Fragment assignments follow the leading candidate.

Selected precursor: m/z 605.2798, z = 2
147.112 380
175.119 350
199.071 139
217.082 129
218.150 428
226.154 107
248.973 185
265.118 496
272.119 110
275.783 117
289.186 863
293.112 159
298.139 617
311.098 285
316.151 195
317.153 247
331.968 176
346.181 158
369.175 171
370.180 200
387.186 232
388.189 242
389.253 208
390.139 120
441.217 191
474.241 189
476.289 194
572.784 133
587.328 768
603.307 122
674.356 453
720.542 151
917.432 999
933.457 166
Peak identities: {"175.119": "y1", "346.181": "y3", "474.241": "y4", "587.328": "y5", "674.356": "y6", "917.432": "y8", "293.112": "b2", "265.118": "a2"}
Potential peptides:
1) YENESLQNGR (prob. 99%)
PTMs: none
Precursor mass error: +2.4 ppm
Explained intensity: 37%
Protein match: Proliferation marker protein Ki-67 (MKI67, P46013)
Residues: 97-106

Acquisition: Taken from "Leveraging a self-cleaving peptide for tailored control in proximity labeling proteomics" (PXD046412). Species: Homo sapiens. Conditions of this sample: material: cells; extract: streptavidin pull-down of biotinylated proteins. Peptides were produced with trypsin as the protease. Spectrometer: Q Exactive HF. Fragment m/z values are singly charged equivalents where a charge could be assigned, and as recorded otherwise.